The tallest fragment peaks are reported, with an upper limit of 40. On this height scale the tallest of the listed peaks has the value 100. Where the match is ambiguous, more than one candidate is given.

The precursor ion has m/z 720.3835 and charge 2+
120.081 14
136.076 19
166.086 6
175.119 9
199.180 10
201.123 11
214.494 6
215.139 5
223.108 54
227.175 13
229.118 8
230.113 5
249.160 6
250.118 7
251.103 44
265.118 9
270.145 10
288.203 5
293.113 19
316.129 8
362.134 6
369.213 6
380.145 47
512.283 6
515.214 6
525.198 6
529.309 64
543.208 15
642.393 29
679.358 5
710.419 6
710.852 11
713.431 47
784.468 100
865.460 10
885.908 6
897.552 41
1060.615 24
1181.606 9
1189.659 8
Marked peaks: 175.119 y1 +R, 529.309 y5, 642.393 y6 +L, 713.431 y7 +A, 784.468 y8 +A, 897.552 y9 +I, 1060.615 y10 +Y, 1189.659 y11 +E, 251.103 b2 +SY, 380.145 b3 +E, 543.208 b4 +Y, 512.283 y5-NH3, 362.134 b3-H2O, 525.198 b4-H2O, 223.108 a2, 515.214 a4, 201.123 internal IS, 265.118 internal YE-CO, 293.113 internal YE, 136.076 imm. Y
Assignment: SYEYIAALPISGR
Posterior probability: 99%
Runners-up: nothing close
Theoretical neutral mass: 1438.7456 Da
Mass error: +4.7 ppm
Share of listed intensity explained: 78%
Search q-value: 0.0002
Protein: D-alanyl-D-alanine carboxypeptidase (dacB, A0A128MI71)
Residues: 385-397
Observed mass: 1438.752 Da
Specificity: one end was not made by the enzyme

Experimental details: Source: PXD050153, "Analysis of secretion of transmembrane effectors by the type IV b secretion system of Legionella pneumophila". Sampled organism(s): Legionella pneumophila. The peptides come from proteins digested with trypsin. The fragmentation method was HCD, and the measurements were made on Q Exactive.